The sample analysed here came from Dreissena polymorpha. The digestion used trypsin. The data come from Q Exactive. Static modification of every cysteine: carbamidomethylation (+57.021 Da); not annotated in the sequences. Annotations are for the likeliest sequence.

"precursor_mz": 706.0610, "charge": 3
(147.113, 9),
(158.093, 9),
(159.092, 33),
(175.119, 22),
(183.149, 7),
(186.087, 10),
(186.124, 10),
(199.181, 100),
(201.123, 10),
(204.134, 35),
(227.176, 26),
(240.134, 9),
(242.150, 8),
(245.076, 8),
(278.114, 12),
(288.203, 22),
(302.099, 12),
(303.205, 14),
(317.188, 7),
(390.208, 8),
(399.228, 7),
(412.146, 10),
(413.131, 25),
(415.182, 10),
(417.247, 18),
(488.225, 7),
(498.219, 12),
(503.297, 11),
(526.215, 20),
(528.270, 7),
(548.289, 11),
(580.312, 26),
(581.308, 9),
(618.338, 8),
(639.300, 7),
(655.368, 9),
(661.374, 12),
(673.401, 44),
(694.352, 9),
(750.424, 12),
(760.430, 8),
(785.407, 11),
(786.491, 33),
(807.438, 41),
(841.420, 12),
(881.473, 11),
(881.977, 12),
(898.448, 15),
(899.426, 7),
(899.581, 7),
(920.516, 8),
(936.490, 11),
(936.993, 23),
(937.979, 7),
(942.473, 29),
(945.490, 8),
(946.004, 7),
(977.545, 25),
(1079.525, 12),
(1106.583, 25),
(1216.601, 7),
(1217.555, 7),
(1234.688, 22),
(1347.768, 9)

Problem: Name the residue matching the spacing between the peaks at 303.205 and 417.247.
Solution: The gap amounts to 114.042; the matching residue is asparagine (N) at residue mass 114.043.

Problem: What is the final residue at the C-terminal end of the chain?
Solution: K, lysine.

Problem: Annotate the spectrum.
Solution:
147.113	y1
158.093	int QG-CO
186.087	int QG
186.124	y2-H2O
199.181	a2
204.134	y2
227.176	b2
242.150	int IQ
245.076	int ED
278.114	int YN
302.099	int GED
303.205	y3
415.182	int GEDL
417.247	y4
580.312	y5
639.300	b6-NH3
655.368	b12++
750.424	y7
760.430	b15-NH3++
807.438	y8
881.473	y17++
881.977	y17++ isotope
920.516	y9
936.490	y18-H2O++
936.993	y18-NH3++
945.490	y18++
977.545	y10
1106.583	y11
1234.688	y12
1347.768	y13

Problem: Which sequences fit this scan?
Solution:
#1 IIQGEDLLKEGLGGIYNVGK, confident

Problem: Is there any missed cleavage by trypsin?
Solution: 1, after K9.

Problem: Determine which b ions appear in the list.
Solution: b2 and b12.

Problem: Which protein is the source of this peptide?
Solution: Cytosol aminopeptidase domain-containing protein (DPMN_170265, A0A9D4DXI0), residues 210 to 229.